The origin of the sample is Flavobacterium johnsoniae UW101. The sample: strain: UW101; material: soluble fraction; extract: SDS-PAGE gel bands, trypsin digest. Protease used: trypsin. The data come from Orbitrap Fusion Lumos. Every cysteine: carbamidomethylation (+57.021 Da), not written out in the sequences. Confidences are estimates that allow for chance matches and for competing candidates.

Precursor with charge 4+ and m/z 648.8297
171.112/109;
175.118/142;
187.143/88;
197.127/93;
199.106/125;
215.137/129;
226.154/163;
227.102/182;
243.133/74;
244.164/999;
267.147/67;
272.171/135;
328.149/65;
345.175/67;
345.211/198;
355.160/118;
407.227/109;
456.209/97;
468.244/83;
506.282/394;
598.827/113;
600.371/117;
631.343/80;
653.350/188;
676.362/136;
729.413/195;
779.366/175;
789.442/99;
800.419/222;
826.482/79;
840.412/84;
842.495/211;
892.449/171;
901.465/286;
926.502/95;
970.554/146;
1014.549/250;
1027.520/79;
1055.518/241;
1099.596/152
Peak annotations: 175.118 (y1), 272.171 (y2), 506.282 (y4), 653.350 (y5), 800.419 (y6), 901.465 (y7), 1014.549 (y8), 215.137 (b2), 197.127 (b2-H2O), 187.143 (a2)
Shortlist: {"ITENTENGKYESLVLTFFPHPR": 0.90}
PTMs: none | Formula: C118H178N30O36 | Monoisotopic mass: 2591.3020 Da | Error: -4.7 ppm | Matched intensity: 29% | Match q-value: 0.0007 | Protein: Riboflavin biosynthesis protein (Fjoh_0799, A5FLS9) | Position in protein: 37-58 | Measured neutral mass: 2591.290 Da | Order taken from the database: I1-T2, E3-V14, P19-H20